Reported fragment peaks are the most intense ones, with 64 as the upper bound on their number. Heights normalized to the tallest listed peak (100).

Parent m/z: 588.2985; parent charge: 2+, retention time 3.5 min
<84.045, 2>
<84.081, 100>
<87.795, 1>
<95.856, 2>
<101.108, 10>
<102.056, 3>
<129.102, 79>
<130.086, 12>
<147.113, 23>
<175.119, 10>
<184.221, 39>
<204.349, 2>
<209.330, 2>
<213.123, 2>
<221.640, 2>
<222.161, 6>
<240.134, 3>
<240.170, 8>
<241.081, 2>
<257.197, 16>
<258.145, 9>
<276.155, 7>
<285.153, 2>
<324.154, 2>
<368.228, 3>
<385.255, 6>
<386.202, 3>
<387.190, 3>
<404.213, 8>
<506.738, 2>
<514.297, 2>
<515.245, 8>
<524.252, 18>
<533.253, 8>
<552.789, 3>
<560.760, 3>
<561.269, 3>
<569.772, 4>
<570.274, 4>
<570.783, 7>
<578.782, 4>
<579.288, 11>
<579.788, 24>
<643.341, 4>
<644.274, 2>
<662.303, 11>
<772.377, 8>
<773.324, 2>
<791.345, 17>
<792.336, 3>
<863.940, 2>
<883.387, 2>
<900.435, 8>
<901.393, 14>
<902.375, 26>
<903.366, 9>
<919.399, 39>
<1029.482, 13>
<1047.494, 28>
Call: KKQEEEQEK, probability 99%
Mods: none | Elemental formula: C48H82N14O20 | Calculated monoisotopic mass: 1174.5830 Da | Error: -0.5 ppm | Bond coverage: 8 of 8 | Source protein: RNA polymerase-associated protein RTF1 homolog (RTF1, Q92541) | Residues: 241-249 | Neutral mass: 1174.582 Da | Residues whose order the peaks leave open: none
Peak labels:
m/z 84.081: immonium K-NH3
m/z 129.102: y1-H2O
m/z 919.399: y7
m/z 1047.494: y8
m/z 902.375: y7-NH3
m/z 579.788: precursor-NH3^2
m/z 147.113: y1
m/z 524.252: y8^2
m/z 791.345: y6
m/z 257.197: b2
m/z 901.393: y7-H2O
m/z 1029.482: b8
m/z 130.086: y1-NH3
m/z 579.288: precursor-H2O^2
m/z 662.303: y5
m/z 101.108: a1
m/z 258.145: y2-H2O
m/z 772.377: b6
m/z 900.435: b7
m/z 240.170: b2-NH3
m/z 515.245: b8^2
m/z 533.253: y4
m/z 404.213: y3
m/z 276.155: y2
m/z 385.255: b3
m/z 643.341: b5
m/z 386.202: y3-H2O
m/z 387.190: y3-NH3
m/z 368.228: b3-NH3
m/z 102.056: immonium E
m/z 506.738: b8-NH3^2
m/z 514.297: b4
m/z 773.324: y6-H2O
m/z 84.045: immonium E-H2O

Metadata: Material from Homo sapiens was analysed. Recorded for this sample: material: high-grade serous ovarian tumour tissue; clinical group: high-grade serous ovarian cancer. The peptides come from proteins digested with trypsin. Fragmentation was done with HCD.